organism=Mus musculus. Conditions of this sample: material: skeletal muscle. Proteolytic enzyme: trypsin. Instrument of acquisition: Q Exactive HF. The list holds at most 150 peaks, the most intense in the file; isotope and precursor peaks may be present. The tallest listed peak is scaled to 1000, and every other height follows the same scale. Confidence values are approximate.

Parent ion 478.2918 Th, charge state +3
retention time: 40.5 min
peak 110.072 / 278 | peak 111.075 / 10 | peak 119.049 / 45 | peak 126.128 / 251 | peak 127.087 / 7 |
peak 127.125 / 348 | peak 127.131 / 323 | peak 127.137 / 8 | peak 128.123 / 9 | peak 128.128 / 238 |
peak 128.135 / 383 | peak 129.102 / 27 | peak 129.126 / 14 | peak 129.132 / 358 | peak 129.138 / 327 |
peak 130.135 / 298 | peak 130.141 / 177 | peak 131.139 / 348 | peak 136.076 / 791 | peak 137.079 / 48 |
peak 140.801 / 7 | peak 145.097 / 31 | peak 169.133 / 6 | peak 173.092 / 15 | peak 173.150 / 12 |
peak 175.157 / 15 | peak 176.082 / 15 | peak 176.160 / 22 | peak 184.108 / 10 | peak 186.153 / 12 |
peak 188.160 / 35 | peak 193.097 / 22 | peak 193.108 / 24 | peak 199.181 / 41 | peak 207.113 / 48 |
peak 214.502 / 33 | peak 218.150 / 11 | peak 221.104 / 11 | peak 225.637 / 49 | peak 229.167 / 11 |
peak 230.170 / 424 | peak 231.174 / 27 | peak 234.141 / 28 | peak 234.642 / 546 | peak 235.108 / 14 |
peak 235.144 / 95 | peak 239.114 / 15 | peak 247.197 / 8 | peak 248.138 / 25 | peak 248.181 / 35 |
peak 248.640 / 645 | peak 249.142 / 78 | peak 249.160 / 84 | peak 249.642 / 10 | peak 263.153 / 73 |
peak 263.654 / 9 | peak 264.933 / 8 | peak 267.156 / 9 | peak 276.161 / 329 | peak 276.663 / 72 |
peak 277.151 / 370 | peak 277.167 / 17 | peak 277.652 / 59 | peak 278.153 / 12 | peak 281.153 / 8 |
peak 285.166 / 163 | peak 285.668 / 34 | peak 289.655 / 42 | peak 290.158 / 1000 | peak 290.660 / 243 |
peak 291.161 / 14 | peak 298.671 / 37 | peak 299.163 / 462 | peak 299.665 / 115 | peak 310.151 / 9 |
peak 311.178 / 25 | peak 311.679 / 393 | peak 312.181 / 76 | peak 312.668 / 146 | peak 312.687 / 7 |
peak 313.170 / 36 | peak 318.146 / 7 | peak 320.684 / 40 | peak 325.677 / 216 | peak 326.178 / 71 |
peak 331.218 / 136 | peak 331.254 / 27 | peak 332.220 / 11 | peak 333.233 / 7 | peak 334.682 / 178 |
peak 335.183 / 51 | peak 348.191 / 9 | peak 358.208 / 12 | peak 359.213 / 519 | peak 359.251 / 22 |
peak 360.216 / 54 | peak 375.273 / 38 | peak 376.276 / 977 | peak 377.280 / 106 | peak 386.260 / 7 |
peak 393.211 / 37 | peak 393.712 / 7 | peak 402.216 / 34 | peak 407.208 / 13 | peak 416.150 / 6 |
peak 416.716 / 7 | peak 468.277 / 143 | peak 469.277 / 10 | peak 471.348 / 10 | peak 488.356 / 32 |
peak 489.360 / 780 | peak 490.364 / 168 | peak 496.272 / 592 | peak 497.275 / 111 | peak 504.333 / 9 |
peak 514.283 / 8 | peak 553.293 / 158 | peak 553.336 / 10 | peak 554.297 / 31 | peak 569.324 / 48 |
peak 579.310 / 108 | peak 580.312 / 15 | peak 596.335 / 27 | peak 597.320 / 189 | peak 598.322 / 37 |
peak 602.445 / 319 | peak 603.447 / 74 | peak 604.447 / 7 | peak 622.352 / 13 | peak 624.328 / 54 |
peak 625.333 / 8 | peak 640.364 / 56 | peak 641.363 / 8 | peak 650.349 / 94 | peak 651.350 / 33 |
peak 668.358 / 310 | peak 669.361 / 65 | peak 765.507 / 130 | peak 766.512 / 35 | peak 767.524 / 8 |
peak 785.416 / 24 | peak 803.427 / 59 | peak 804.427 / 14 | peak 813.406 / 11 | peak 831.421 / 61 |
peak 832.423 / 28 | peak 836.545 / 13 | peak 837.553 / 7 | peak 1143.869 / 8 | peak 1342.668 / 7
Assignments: y1 = 376.276 | y2 = 489.360 | y3 = 602.445 | y4 = 765.507 | y5 = 836.545 | b1 = 359.213 | b2 = 496.272 | b2²⁺ = 248.640 | b3 = 597.320 | b3²⁺ = 299.163 | b4 = 668.358 | b4²⁺ = 334.682 | b5 = 831.421 | y1-NH3 = 359.251 | y2-H2O = 471.348 | b3-H2O = 579.310 | b3-H2O²⁺ = 290.158 | b4-H2O = 650.349 | b4-H2O²⁺ = 325.677 | b5-H2O = 813.406 | b5-H2O²⁺ = 407.208 | a1 = 331.218 | a2 = 468.277 | a3 = 569.324 | a4 = 640.364 | a5 = 803.427 | internal TA-CO = 145.097 | internal TA = 173.092 | internal AY-CO = 207.113 | internal HT-H2O = 221.104 | internal AY = 235.108 | internal HT = 239.114 | internal HTA = 310.151 | internal AYL = 348.191 | imm. H = 110.072 | imm. Y = 136.076 | tag ion = 230.170 | tag reporter = 126.128 | tag reporter = 127.125 | tag reporter = 127.131 | tag reporter = 127.137 | tag reporter = 128.123 | tag reporter = 128.128 | tag reporter = 128.135 | tag reporter = 129.126 | tag reporter = 129.132 | tag reporter = 129.138 | tag reporter = 130.135 | tag reporter = 130.141 | tag reporter = 131.139 | imm. H iso1 = 111.075 | imm. Y iso1 = 137.079 | tag ion iso1 = 231.174 | b2²⁺ iso1 = 249.142 | b2²⁺ iso2 = 249.642 | b3-H2O²⁺ iso1 = 290.660 | b3-H2O²⁺ iso2 = 291.161 | b3²⁺ iso1 = 299.665 | b4-H2O²⁺ iso1 = 326.178 | a1 iso1 = 332.220 | b4²⁺ iso1 = 335.183 | b1 iso1 = 360.216 | y1 iso1 = 377.280 | a2 iso1 = 469.277 | y2 iso1 = 490.364 | b2 iso1 = 497.275 | b3-H2O iso1 = 580.312 | b3 iso1 = 598.322 | y3 iso1 = 603.447 | y3 iso2 = 604.447 | a4 iso1 = 641.363 | b4-H2O iso1 = 651.350 | b4 iso1 = 669.361 | y4 iso1 = 766.512 | a5 iso1 = 804.427 | b5 iso1 = 832.423 | y5 iso1 = 837.553
Best candidate: (tmt)-EHTAYLIK(tmt) (0.99)
Molecular formula: C61[13C]8H111N13[15N]2O17; Precursor mass error: +3.1 ppm; Bonds covered: 7 of 7; Protein: Cytochrome b-c1 complex subunit 1, mitochondrial (Uqcrc1, Q9CZ13); Organism: Mus musculus